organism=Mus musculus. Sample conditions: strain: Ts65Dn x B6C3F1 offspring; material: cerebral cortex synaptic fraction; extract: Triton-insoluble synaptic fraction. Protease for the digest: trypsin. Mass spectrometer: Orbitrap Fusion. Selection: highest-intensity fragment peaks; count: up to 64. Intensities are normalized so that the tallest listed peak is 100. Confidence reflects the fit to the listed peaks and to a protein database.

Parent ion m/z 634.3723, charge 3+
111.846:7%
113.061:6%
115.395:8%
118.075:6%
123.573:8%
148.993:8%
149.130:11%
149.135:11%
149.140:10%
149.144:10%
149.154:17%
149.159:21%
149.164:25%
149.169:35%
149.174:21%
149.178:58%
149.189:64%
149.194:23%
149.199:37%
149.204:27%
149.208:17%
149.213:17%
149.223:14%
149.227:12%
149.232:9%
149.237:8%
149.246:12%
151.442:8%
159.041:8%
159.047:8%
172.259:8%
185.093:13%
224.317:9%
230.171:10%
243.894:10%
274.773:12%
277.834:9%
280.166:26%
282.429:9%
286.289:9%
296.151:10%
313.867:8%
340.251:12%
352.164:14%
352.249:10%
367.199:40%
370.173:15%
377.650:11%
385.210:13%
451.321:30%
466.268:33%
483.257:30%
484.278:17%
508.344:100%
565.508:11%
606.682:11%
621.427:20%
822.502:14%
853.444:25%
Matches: {"SPISVPGGSALISNLGK[TMTpro]": "99%"}
Mods: a TMTpro tag on K17; Chemical formula: C78[13C]7H146N20[15N]2O26; Intensity explained: 35%; Protein match: Host cell factor 1 (Hcfc1, Q61191); Protein's organism: Mus musculus; Order not shown by the fragments: S1-P2, I3-S4, P6-A10, S13-N14
Marked peaks:
111.846:7% [?]
113.061:6% [?]
115.395:8% [?]
118.075:6% [?]
123.573:8% [?]
148.993:8% [?]
149.130:11% [?]
149.135:11% [?]
149.140:10% [?]
149.144:10% [?]
149.154:17% [?]
149.159:21% [?]
149.164:25% [?]
149.169:35% [?]
149.174:21% [?]
149.178:58% [?]
149.189:64% [?]
149.194:23% [?]
149.199:37% [?]
149.204:27% [?]
149.208:17% [?]
149.213:17% [?]
149.223:14% [?]
149.227:12% [?]
149.232:9% [?]
149.237:8% [?]
149.246:12% [?]
151.442:8% [?]
159.041:8% [?]
159.047:8% [?]
172.259:8% [?]
185.093:13% [b2]
224.317:9% [?]
230.171:10% [?]
243.894:10% [?]
274.773:12% [?]
277.834:9% [?]
280.166:26% [b3-H2O]
282.429:9% [?]
286.289:9% [?]
296.151:10% [?]
313.867:8% [?]
340.251:12% [?]
352.164:14% [?]
352.249:10% [?]
367.199:40% [b4-H2O]
370.173:15% [int PGGSA]
377.650:11% [?]
385.210:13% [b4]
451.321:30% [y1]
466.268:33% [b5-H2O]
483.257:30% [int PGGSAL]
484.278:17% [b5]
508.344:100% [y2]
565.508:11% [?]
606.682:11% [?]
621.427:20% [y3]
822.502:14% [y5]
853.444:25% [b10]